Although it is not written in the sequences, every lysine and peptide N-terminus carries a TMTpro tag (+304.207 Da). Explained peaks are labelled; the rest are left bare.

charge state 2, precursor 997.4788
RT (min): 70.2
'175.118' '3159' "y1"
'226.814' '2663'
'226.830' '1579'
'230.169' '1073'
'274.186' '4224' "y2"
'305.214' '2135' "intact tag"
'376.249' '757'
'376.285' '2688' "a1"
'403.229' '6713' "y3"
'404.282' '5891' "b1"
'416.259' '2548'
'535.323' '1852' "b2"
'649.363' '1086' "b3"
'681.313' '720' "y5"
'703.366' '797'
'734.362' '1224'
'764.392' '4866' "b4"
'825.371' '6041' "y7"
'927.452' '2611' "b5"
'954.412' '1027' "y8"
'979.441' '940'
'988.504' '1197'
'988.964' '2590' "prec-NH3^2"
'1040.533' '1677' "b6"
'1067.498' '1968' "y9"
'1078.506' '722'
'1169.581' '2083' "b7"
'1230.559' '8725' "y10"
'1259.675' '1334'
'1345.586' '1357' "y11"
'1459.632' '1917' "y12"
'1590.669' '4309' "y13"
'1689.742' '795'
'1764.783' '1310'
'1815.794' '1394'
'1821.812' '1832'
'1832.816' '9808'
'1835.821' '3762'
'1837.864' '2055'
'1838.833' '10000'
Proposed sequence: VMNDYLEGSYDEVR [0.99]
Modifications: only the fixed ones
Monoisotopic mass: 1992.9423 Da
Precursor error: +0.4 ppm
Intensity explained: 60%
Taxon: Bdellovibrio bacteriovorus
Neutral mass: 1992.943 Da
Probably co-isolated: AENDMNVLVATDVAAR (2+, m/z 997.02): y4 416.259, y7 703.366, b4 734.362, b6 979.441, b7 1078.506, y12 1259.675

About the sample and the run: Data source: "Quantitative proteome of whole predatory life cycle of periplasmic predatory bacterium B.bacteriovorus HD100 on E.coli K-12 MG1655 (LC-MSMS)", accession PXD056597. The sample was sourced from Bdellovibrio bacteriovorus HD100. The sample: strain: HD100 and K-12 MG1655; material: cell pellet; genotype: wild type; medium: Ca/HEPES buffer. Protease used: trypsin. The data come from Orbitrap Fusion Lumos.